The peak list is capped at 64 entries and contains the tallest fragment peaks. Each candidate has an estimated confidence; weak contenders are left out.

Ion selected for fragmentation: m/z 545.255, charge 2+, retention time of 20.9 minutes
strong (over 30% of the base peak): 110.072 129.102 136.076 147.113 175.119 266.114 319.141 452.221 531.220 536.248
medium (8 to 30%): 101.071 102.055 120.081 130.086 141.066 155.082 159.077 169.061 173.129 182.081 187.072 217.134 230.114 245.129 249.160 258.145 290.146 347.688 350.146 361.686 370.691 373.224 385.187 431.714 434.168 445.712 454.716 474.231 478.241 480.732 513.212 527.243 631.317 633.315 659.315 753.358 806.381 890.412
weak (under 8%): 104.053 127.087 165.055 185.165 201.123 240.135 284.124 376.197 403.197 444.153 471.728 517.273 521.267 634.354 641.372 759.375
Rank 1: EGPFKPDHY
Confidence: confident
Modified residues: none; Molecular formula: C51H68N12O15; Bond coverage: 8 of 8; Measured neutral mass: 1088.495 Da; Peptide ends: one end was not made by the enzyme
What each peak is: 102.06 [a(1)] | 110.07 [Imm-H] | 120.08 [Imm-F] | 127.09 [internal-GP-CO] | 136.08 [Imm-Y] | 155.08 [internal-GP] | 159.08 [a(2)] | 169.06 [b(2)-H2O] | 182.08 [y(1)] | 187.07 [b(2)] | 217.13 [internal-PF-CO] | 245.13 [internal-PF] | 266.11 [y(4)++] | 284.12 [b(3)] | 319.14 [y(2)] | 350.15 [internal-PDH] | 373.22 [internal-PFK] | 434.17 [y(3)] | 445.71 [b(8)-H2O++] | 452.22 [y(7)++] | 454.72 [b(8)++] | 471.73 [y(8)-H2O++] | 478.24 [internal-KPDH] | 480.73 [y(8)++] | 513.21 [y(4)-H2O] | 531.22 [y(4)] | 536.25 [precursor-H2O++] | 659.32 [y(5)] | 753.36 [b(7)-H2O] | 806.38 [y(6)] | 890.41 [b(8)-H2O]

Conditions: The protein sample was treated with trypsin for digestion. Analysis was carried out on Q Exactive HF-X.